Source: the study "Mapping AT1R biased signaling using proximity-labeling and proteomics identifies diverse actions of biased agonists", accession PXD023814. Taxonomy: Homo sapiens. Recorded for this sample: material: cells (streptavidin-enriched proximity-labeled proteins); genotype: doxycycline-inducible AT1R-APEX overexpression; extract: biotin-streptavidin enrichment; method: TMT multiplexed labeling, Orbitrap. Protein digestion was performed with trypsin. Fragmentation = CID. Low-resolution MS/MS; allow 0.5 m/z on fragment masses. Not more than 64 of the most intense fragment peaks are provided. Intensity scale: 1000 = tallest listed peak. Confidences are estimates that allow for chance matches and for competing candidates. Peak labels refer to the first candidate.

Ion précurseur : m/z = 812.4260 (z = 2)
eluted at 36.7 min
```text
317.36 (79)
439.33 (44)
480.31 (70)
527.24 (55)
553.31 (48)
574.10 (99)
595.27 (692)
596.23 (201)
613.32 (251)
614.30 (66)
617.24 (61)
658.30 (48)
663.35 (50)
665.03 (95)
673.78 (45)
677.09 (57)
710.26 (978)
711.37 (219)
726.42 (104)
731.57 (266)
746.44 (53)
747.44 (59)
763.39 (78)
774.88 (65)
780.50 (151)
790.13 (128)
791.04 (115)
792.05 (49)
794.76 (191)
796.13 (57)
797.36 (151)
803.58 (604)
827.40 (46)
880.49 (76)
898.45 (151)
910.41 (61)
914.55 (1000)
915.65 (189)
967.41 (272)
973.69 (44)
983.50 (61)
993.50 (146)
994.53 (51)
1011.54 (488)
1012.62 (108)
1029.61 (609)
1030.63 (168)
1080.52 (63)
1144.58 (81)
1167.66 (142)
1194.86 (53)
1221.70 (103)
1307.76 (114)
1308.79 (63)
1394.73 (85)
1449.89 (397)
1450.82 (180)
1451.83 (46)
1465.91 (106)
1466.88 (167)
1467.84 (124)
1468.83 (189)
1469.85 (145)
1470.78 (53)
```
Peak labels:
- 613.32: y(5)
- 726.42: y(6) +L
- 827.40: y(7) +T
- 914.55: y(8) +S
- 1029.61: y(9) +D
- 1144.58: y(10) +D
- 1307.76: y(11) +Y
- 317.36: b(1) +[TMT6plex]-S
- 480.31: b(2) +Y
- 595.27: b(3) +D
- 710.26: b(4) +D
- 797.36: b(5) +S
- 898.45: b(6) +T
- 1011.54: b(7) +L
- 1221.70: b(9) +PL
- 1449.89: b(11) +ID
- 880.49: b(6)-18
- 993.50: b(7)-18
- 983.50: a(7)
- 1080.52: a(8)
- 803.58: p-18(2+)
- 596.23: b(3) M+1
- 614.30: y(5) M+1
- 711.37: b(4) M+1
- 915.65: y(8) M+1
- 994.53: b(7)-18 M+1
- 1012.62: b(7) M+1
- 1030.63: y(9) M+1
- 1308.79: y(11) M+1
- 1450.82: b(11) M+1
Peptide matches:
1. [TMT6plex]-SYDDSTLPLIDR [near certain, 99%]
Mods: a TMT 6/10/11-plex tag on the N-terminus | Formula: C68[13C]4H115N16[15N]O25 | Error: +1.2 ppm | Matched intensity: 69% | From protein: Catenin delta-1 (CTNND1, O60716) | Protein positions: 864-875 | Termini: one end was not made by the enzyme | Residues whose order the peaks leave open: P8-L9, I10-D11